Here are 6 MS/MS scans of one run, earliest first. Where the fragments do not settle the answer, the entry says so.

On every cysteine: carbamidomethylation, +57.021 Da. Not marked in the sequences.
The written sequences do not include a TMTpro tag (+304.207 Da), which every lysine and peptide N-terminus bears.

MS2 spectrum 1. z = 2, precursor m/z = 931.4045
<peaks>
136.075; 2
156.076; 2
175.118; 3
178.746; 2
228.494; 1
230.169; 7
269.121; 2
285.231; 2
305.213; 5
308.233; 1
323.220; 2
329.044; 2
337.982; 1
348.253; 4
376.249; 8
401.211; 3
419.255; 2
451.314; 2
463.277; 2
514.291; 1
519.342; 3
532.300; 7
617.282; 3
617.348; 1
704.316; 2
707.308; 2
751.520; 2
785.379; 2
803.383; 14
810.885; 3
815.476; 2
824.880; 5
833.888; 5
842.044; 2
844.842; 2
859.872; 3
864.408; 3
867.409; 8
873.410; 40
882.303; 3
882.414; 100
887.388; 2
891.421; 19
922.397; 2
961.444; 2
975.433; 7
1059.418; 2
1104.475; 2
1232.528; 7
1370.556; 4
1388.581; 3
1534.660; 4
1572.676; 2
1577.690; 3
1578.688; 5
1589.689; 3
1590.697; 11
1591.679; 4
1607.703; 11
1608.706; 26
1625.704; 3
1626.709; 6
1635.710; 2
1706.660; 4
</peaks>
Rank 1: ASS(ph)GAEGDVSSEREP (confident)
Modified residues: phosphorylation on S3
Intensity explained: 46%
Backbone bonds with an ion: 9 of 14
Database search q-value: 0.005
Identified fragments:
<peaks>
136.075; 2 [?]
156.076; 2 [?]
175.118; 3 [?]
178.746; 2 [?]
228.494; 1 [?]
230.169; 7 [?]
269.121; 2 [?]
285.231; 2 [?]
305.213; 5 [whole tag]
308.233; 1 [?]
323.220; 2 [?]
329.044; 2 [?]
337.982; 1 [?]
348.253; 4 [a1]
376.249; 8 [b1]
401.211; 3 [y3]
419.255; 2 [?]
451.314; 2 [?]
463.277; 2 [b2]
514.291; 1 [?]
519.342; 3 [?]
532.300; 7 [b3-H3PO4]
617.282; 3 [y5]
617.348; 1 [?]
704.316; 2 [y6]
707.308; 2 [?]
751.520; 2 [?]
785.379; 2 [y7-H2O]
803.383; 14 [y7]
810.885; 3 [?]
815.476; 2 [?]
824.880; 5 [b14-H3PO4++]
833.888; 5 [?]
842.044; 2 [?]
844.842; 2 [?]
859.872; 3 [?]
864.408; 3 [?]
867.409; 8 [?]
873.410; 40 [?]
882.303; 3 [?]
882.414; 100 [p-H3PO4++]
887.388; 2 [b6]
891.421; 19 [?]
922.397; 2 [p-H2O++]
961.444; 2 [b8-H3PO4]
975.433; 7 [y9]
1059.418; 2 [b8]
1104.475; 2 [y10]
1232.528; 7 [y12]
1370.556; 4 [?]
1388.581; 3 [y14-H3PO4]
1534.660; 4 [?]
1572.676; 2 [?]
1577.690; 3 [?]
1578.688; 5 [?]
1589.689; 3 [?]
1590.697; 11 [?]
1591.679; 4 [?]
1607.703; 11 [?]
1608.706; 26 [?]
1625.704; 3 [?]
1626.709; 6 [?]
1635.710; 2 [?]
1706.660; 4 [?]
</peaks>

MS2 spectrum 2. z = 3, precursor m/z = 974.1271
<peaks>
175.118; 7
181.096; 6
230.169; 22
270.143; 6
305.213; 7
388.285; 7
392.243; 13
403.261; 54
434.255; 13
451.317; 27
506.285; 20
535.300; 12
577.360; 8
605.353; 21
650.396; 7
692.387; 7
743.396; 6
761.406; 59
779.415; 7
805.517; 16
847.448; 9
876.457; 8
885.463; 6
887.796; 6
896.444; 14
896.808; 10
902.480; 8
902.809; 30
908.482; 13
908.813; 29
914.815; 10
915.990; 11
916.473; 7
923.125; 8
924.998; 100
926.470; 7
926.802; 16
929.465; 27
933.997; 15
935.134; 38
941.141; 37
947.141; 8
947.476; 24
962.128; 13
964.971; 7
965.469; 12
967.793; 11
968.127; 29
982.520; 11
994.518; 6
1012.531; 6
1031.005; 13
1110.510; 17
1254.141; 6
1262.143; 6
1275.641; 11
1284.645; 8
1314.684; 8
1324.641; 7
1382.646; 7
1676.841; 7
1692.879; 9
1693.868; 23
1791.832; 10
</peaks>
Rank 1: SNVSS(ph)PATPTASSSSSTT(ph)PTRK selected as M+1 (unlikely); else SNVSS(ph)PATPTAS(ph)SSSSTTPTRK selected as M+1 (unlikely); else SNVSS(ph)PATPTASS(ph)SSSTTPTRK selected as M+1 (unlikely); else SNVSS(ph)PATPTASSS(ph)SSTTPTRK selected as M+1 (unlikely)
The site of the modification is ambiguous.
Identified fragments (best match):
<peaks>
175.118; 7 [?]
181.096; 6 [?]
230.169; 22 [?]
270.143; 6 [internal PAT]
305.213; 7 [whole tag]
388.285; 7 [?]
392.243; 13 [b1]
403.261; 54 [y4++]
434.255; 13 [?]
451.317; 27 [y1]
506.285; 20 [b2]
535.300; 12 [?]
577.360; 8 [a3]
605.353; 21 [b3]
650.396; 7 [?]
692.387; 7 [b4]
743.396; 6 [?]
761.406; 59 [b5-H3PO4]
779.415; 7 [?]
805.517; 16 [y4]
847.448; 9 [y14-H3PO4++]
876.457; 8 [?]
885.463; 6 [?]
887.796; 6 [?]
896.444; 14 [y14++]
896.808; 10 [?]
902.480; 8 [?]
902.809; 30 [?]
908.482; 13 [?]
908.813; 29 [?]
914.815; 10 [?]
915.990; 11 [?]
916.473; 7 [?]
923.125; 8 [?]
924.998; 100 [?]
926.470; 7 [?]
926.802; 16 [?]
929.465; 27 [?]
933.997; 15 [?]
935.134; 38 [?]
941.141; 37 [p-H3PO4+++]
947.141; 8 [?]
947.476; 24 [?]
962.128; 13 [?]
964.971; 7 [?]
965.469; 12 [?]
967.793; 11 [p-H2O+++]
968.127; 29 [p-NH3+++]
982.520; 11 [?]
994.518; 6 [?]
1012.531; 6 [?]
1031.005; 13 [y17++]
1110.510; 17 [b8-H2O]
1254.141; 6 [?]
1262.143; 6 [?]
1275.641; 11 [?]
1284.645; 8 [?]
1314.684; 8 [?]
1324.641; 7 [?]
1382.646; 7 [?]
1676.841; 7 [?]
1692.879; 9 [?]
1693.868; 23 [?]
1791.832; 10 [?]
</peaks>

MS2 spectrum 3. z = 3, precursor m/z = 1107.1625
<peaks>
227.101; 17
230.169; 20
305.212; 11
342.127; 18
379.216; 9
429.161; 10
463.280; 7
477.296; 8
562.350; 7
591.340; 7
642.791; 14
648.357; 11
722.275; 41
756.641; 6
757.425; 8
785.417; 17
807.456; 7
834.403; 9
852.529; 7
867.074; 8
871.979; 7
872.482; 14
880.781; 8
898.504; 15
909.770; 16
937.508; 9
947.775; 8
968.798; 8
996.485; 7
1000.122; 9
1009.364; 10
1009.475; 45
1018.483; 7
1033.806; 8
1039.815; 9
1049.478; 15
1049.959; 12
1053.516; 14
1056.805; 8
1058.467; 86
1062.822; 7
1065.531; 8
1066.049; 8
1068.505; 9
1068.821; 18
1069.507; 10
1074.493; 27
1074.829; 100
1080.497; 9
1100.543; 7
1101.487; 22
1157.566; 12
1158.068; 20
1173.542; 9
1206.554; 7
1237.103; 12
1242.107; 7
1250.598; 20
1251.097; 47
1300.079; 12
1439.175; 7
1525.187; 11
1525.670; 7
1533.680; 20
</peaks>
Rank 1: GTQGHLGPEKEEEES(ph)DGEPEDSSTS (probable)
Modified residues: phosphorylation on S15
Intensity explained: 46%
Backbone bonds with an ion: 10 of 24
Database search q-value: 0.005
Taxon: Homo sapiens
Identified fragments:
<peaks>
227.101; 17 [?]
230.169; 20 [?]
305.212; 11 [whole tag]
342.127; 18 [internal PED]
379.216; 9 [?]
429.161; 10 [internal PEDS]
463.280; 7 [b2]
477.296; 8 [?]
562.350; 7 [?]
591.340; 7 [b3]
642.791; 14 [?]
648.357; 11 [b4]
722.275; 41 [y7]
756.641; 6 [?]
757.425; 8 [a5]
785.417; 17 [b5]
807.456; 7 [b10++]
834.403; 9 [?]
852.529; 7 [?]
867.074; 8 [?]
871.979; 7 [b11++]
872.482; 14 [b11++ 13C]
880.781; 8 [?]
898.504; 15 [b6]
909.770; 16 [?]
937.508; 9 [b7-H2O]
947.775; 8 [?]
968.798; 8 [?]
996.485; 7 [?]
1000.122; 9 [?]
1009.364; 10 [?]
1009.475; 45 [?]
1018.483; 7 [?]
1033.806; 8 [?]
1039.815; 9 [?]
1049.478; 15 [?]
1049.959; 12 [?]
1053.516; 14 [?]
1056.805; 8 [?]
1058.467; 86 [?]
1062.822; 7 [?]
1065.531; 8 [b14++]
1066.049; 8 [?]
1068.505; 9 [?]
1068.821; 18 [?]
1069.507; 10 [?]
1074.493; 27 [p-H3PO4+++]
1074.829; 100 [p-H3PO4+++ 13C]
1080.497; 9 [?]
1100.543; 7 [?]
1101.487; 22 [p-NH3+++]
1157.566; 12 [b16-H3PO4++]
1158.068; 20 [b16-H3PO4++ 13C]
1173.542; 9 [?]
1206.554; 7 [b16++]
1237.103; 12 [?]
1242.107; 7 [?]
1250.598; 20 [b18-H3PO4++]
1251.097; 47 [b18-H3PO4++ 13C]
1300.079; 12 [?]
1439.175; 7 [?]
1525.187; 11 [?]
1525.670; 7 [?]
1533.680; 20 [?]
</peaks>

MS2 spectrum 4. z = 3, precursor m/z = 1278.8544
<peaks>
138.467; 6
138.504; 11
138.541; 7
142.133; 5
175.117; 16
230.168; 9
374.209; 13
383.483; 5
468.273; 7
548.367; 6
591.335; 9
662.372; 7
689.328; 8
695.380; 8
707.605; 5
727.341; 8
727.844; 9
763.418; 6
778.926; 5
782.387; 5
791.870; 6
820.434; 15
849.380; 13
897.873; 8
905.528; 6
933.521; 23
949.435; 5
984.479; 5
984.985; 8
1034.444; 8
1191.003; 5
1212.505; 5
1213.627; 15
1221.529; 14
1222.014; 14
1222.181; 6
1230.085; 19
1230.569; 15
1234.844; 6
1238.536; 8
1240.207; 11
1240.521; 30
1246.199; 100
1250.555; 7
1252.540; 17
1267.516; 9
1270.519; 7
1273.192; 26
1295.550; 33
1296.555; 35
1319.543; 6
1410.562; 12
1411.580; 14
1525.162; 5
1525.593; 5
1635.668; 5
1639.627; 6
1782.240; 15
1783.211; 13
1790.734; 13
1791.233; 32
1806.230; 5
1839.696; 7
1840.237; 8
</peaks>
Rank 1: YNAESTERES(ph)Q(deam)DTVAENDDGGFSEEWEAQR (likely); else YNAES(ph)TERESQDTVAENDDGGFSEEWEAQR selected as M+1 (unlikely)
Identified fragments (best match):
<peaks>
138.467; 6 [?]
138.504; 11 [?]
138.541; 7 [?]
142.133; 5 [?]
175.117; 16 [y1]
230.168; 9 [?]
374.209; 13 [y3]
383.483; 5 [?]
468.273; 7 [b1]
548.367; 6 [?]
591.335; 9 [?]
662.372; 7 [?]
689.328; 8 [y5]
695.380; 8 [?]
707.605; 5 [?]
727.341; 8 [b10-H3PO4++]
727.844; 9 [b10-H3PO4++ 13C]
763.418; 6 [?]
778.926; 5 [?]
782.387; 5 [b4]
791.870; 6 [b11-H3PO4++]
820.434; 15 [?]
849.380; 13 [b12-H3PO4++]
897.873; 8 [?]
905.528; 6 [?]
933.521; 23 [?]
949.435; 5 [b14-H3PO4++]
984.479; 5 [?]
984.985; 8 [?]
1034.444; 8 [y8]
1191.003; 5 [?]
1212.505; 5 [?]
1213.627; 15 [?]
1221.529; 14 [b19-H3PO4++]
1222.014; 14 [?]
1222.181; 6 [?]
1230.085; 19 [?]
1230.569; 15 [?]
1234.844; 6 [?]
1238.536; 8 [y10]
1240.207; 11 [?]
1240.521; 30 [?]
1246.199; 100 [p-H3PO4+++]
1250.555; 7 [?]
1252.540; 17 [?]
1267.516; 9 [?]
1270.519; 7 [b19++]
1273.192; 26 [p-NH3+++]
1295.550; 33 [y11]
1296.555; 35 [y11 13C]
1319.543; 6 [y23-H3PO4++]
1410.562; 12 [y12]
1411.580; 14 [?]
1525.162; 5 [?]
1525.593; 5 [y13]
1635.668; 5 [?]
1639.627; 6 [y14]
1782.240; 15 [?]
1783.211; 13 [?]
1790.734; 13 [?]
1791.233; 32 [?]
1806.230; 5 [?]
1839.696; 7 [y16]
1840.237; 8 [?]
</peaks>

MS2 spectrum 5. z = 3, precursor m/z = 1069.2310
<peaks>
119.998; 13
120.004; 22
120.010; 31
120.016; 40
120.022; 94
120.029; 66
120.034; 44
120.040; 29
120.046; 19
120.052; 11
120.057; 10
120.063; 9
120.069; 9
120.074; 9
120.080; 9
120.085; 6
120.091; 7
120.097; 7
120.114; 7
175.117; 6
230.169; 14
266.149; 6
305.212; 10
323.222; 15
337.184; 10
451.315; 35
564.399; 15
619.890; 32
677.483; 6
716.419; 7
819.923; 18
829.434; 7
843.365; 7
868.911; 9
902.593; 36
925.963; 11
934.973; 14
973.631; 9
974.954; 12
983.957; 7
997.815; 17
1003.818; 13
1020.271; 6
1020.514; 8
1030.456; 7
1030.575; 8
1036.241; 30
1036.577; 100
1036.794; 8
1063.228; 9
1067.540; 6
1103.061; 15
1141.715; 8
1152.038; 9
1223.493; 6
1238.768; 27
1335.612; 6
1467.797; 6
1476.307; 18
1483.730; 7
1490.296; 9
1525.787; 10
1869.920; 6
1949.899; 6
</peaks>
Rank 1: KRESESES(ph)DETPPAAPQLIK selected as M+1 (possible); else KRESES(ph)ESDETPPAAPQLIK selected as M+1 (unlikely); else KRES(ph)ESESDETPPAAPQLIK selected as M+1 (unlikely)
The site of the modification is ambiguous.
Taxon: Homo sapiens
Identified fragments (best match):
<peaks>
119.998; 13 [?]
120.004; 22 [?]
120.010; 31 [?]
120.016; 40 [?]
120.022; 94 [?]
120.029; 66 [?]
120.034; 44 [?]
120.040; 29 [?]
120.046; 19 [?]
120.052; 11 [?]
120.057; 10 [?]
120.063; 9 [?]
120.069; 9 [?]
120.074; 9 [?]
120.080; 9 [?]
120.085; 6 [?]
120.091; 7 [?]
120.097; 7 [?]
120.114; 7 [?]
175.117; 6 [?]
230.169; 14 [?]
266.149; 6 [internal PPA]
305.212; 10 [whole tag]
323.222; 15 [?]
337.184; 10 [internal PPAA]
451.315; 35 [y1]
564.399; 15 [y2]
619.890; 32 [y9++]
677.483; 6 [y3]
716.419; 7 [?]
819.923; 18 [b9-H3PO4++]
829.434; 7 [?]
843.365; 7 [?]
868.911; 9 [b9++]
902.593; 36 [y5]
925.963; 11 [?]
934.973; 14 [b11-H3PO4++]
973.631; 9 [y6]
974.954; 12 [b11-H2O++]
983.957; 7 [b11++]
997.815; 17 [?]
1003.818; 13 [?]
1020.271; 6 [?]
1020.514; 8 [?]
1030.456; 7 [?]
1030.575; 8 [?]
1036.241; 30 [p-H3PO4+++]
1036.577; 100 [p-H3PO4+++ 13C]
1036.794; 8 [?]
1063.228; 9 [p-NH3+++]
1067.540; 6 [b14-H3PO4++]
1103.061; 15 [b15-H3PO4++]
1141.715; 8 [y8]
1152.038; 9 [b15++]
1223.493; 6 [?]
1238.768; 27 [y9]
1335.612; 6 [?]
1467.797; 6 [?]
1476.307; 18 [?]
1483.730; 7 [?]
1490.296; 9 [?]
1525.787; 10 [?]
1869.920; 6 [?]
1949.899; 6 [?]
</peaks>

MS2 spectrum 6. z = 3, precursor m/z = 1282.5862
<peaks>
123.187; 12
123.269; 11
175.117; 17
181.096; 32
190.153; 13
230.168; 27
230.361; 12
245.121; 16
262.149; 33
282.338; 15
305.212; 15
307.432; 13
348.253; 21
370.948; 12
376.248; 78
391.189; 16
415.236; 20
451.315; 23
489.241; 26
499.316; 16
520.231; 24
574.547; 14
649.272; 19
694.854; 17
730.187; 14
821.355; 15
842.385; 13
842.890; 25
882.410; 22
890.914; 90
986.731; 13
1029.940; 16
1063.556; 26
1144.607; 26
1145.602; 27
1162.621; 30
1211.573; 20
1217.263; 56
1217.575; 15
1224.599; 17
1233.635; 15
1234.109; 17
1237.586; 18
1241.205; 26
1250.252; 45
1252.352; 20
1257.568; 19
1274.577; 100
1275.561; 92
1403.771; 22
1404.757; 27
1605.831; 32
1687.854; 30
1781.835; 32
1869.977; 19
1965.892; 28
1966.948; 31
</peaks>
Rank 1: APVSSTESVIQSNT(ph)PT(ph)PPPSQPLNETAEEESR selected as M+2 (possible); else APVSSTESVIQS(ph)NTPT(ph)PPPSQPLNETAEEESR selected as M+2 (unlikely)
The site of the modification is ambiguous.
Taxon: Homo sapiens
Identified fragments (best match):
<peaks>
123.187; 12 [?]
123.269; 11 [?]
175.117; 17 [y1]
181.096; 32 [?]
190.153; 13 [?]
230.168; 27 [?]
230.361; 12 [?]
245.121; 16 [y2-NH3]
262.149; 33 [y2]
282.338; 15 [?]
305.212; 15 [whole tag]
307.432; 13 [?]
348.253; 21 [a1]
370.948; 12 [?]
376.248; 78 [b1]
391.189; 16 [y3]
415.236; 20 [?]
451.315; 23 [?]
489.241; 26 [?]
499.316; 16 [?]
520.231; 24 [y4]
574.547; 14 [?]
649.272; 19 [y5]
694.854; 17 [?]
730.187; 14 [?]
821.355; 15 [y7]
842.385; 13 [y15++]
842.890; 25 [y15++ 13C]
882.410; 22 [?]
890.914; 90 [y16++]
986.731; 13 [?]
1029.940; 16 [y18++]
1063.556; 26 [b8]
1144.607; 26 [b9-H2O]
1145.602; 27 [b9-H2O 13C]
1162.621; 30 [b9]
1211.573; 20 [?]
1217.263; 56 [?]
1217.575; 15 [?]
1224.599; 17 [?]
1233.635; 15 [?]
1234.109; 17 [?]
1237.586; 18 [?]
1241.205; 26 [?]
1250.252; 45 [?]
1252.352; 20 [?]
1257.568; 19 [?]
1274.577; 100 [y11]
1275.561; 92 [?]
1403.771; 22 [?]
1404.757; 27 [?]
1605.831; 32 [?]
1687.854; 30 [b14-H3PO4]
1781.835; 32 [?]
1869.977; 19 [?]
1965.892; 28 [?]
1966.948; 31 [?]
</peaks>

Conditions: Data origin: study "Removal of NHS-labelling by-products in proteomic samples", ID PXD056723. Species in the dataset: Homo sapiens and Bos taurus. Conditions of this sample: strain: Expi293; material: cell line tryptic peptides; treatment: pooled quench conditions; extract: phosphopeptide enriched (Zr IMAC); pooled channels: Tris, hydroxylamine, methylamine quench. For digestion, trypsin was used. Run on Orbitrap Ascend, fragmented with HCD.